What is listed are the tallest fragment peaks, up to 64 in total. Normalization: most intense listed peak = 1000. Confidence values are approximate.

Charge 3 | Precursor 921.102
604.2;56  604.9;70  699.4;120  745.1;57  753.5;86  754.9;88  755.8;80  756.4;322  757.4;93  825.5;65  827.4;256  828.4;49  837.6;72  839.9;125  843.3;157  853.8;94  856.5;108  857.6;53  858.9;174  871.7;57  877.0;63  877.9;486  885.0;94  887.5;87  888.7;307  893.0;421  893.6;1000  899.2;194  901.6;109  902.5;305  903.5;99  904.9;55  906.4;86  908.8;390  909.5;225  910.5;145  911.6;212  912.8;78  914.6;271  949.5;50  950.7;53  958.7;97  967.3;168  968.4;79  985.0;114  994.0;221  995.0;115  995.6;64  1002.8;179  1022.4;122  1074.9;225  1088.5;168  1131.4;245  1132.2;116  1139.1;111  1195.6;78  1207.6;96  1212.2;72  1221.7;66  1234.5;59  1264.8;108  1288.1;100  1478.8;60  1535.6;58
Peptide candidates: not identified
Neutral mass: 2760.284 Da

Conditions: The material is from Homo sapiens. Sample details: strain: BT474; material: isolated integrin-associated adhesion complexes. The instrument was LTQ FT. MS2 resolution: low (0.5 m/z tolerance).